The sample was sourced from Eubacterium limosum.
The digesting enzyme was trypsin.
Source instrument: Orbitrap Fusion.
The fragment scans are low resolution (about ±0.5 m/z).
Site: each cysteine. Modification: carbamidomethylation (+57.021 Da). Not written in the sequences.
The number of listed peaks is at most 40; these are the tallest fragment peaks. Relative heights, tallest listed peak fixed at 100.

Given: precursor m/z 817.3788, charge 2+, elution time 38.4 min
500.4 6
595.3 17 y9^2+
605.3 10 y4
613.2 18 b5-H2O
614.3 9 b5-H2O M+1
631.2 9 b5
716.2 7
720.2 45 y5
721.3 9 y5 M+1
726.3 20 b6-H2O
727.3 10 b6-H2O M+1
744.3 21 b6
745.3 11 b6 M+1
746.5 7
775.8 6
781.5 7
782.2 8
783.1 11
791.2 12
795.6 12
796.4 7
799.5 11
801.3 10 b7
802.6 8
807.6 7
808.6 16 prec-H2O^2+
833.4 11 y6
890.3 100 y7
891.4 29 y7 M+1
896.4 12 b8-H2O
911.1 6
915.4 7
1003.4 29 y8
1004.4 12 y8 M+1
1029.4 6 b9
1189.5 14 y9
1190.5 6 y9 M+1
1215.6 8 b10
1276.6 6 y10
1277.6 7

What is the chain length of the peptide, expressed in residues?
13 amino acid residues.

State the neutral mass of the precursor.
Neutral mass: 1632.743 Da; formula: (m/z − 1.00728) × 2.

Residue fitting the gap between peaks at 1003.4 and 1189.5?
The difference is 186.1, which corresponds to tryptophan (W), residue mass 186.1.

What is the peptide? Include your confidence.
- EDLSWLGIDWEDR	confident, 99%

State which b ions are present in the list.
b5, b6, b7, b9 and b10.

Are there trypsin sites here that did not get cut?
No missed cleavages.

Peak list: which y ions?
y4, y5, y6, y7, y8, y9 and y10.

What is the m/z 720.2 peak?
m/z: 720.2 | Ion: y5 | Description: the last 5 residues (DWEDR), charge 1+